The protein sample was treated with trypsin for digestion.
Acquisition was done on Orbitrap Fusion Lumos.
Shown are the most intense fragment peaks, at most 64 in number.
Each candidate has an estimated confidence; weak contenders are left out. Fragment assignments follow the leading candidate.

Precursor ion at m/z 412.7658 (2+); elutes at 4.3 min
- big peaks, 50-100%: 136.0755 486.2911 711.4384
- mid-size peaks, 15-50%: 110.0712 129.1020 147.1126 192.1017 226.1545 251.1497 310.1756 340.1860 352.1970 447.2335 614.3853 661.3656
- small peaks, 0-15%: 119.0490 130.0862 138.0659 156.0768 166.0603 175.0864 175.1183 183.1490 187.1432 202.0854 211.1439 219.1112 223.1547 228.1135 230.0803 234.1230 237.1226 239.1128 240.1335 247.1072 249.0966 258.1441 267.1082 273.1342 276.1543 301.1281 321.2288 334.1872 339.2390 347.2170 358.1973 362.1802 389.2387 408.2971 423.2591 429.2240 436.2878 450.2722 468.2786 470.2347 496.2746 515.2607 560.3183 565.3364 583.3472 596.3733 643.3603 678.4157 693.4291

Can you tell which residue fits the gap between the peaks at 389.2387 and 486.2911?
Here the gap is 97.0524, a match for proline (P) with its residue mass of 97.0528.

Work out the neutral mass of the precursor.
Multiplying (m/z − 1.00728) by 2 gives a neutral mass of 823.517 Da.

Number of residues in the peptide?
Residue count: 7.

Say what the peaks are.
129.1020: y1-H2O
130.0862: y1-NH3
147.1126: y1
183.1490: a2
211.1439: b2
226.1545: int(PK)
258.1441: y2-H2O
276.1543: y2
321.2288: b3-H2O
339.2390: b3
340.1860: int(PLE)
347.2170: y6-H2O^2
389.2387: y3
408.2971: a4
436.2878: b4
468.2786: y4-H2O
486.2911: y4
565.3364: int(PKPLE)
596.3733: y5-H2O
614.3853: y5
678.4157: b6
693.4291: y6-H2O
711.4384: y6

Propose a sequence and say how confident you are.
LPKPLEK
Est. probability: 0.99